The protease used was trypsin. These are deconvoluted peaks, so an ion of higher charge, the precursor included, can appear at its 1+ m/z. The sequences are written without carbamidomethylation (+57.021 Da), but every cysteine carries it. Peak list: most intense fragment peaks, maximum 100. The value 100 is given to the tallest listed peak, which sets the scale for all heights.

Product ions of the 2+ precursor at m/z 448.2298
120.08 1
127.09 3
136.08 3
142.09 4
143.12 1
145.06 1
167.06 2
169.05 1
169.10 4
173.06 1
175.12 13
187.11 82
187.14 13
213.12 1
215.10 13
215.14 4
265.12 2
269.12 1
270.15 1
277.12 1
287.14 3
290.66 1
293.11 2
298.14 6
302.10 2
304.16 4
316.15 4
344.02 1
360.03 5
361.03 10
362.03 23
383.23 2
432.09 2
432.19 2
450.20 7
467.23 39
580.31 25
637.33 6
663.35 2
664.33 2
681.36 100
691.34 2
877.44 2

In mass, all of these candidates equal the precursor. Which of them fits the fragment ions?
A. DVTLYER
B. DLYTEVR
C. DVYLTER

It is A, DVTLYER. The number of matched b and y ions is 8 for A, 1 for B and 4 for C.

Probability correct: 95%
Interpreted peaks:
immonium Y: 136.08
y(1): 175.12
a(2): 187.11
internal TL-CO: 187.14
b(2): 215.10
internal TL: 215.14
internal YE-CO: 265.12
y(2)-NH3: 287.14
y(4) 2+: 290.66
internal YE: 293.11
b(3)-H2O: 298.14
y(2): 304.16
b(3): 316.15
y(3)-NH3: 450.20
y(3): 467.23
y(4): 580.31
y(5)-H2O: 663.35
y(5)-NH3: 664.33
y(5): 681.36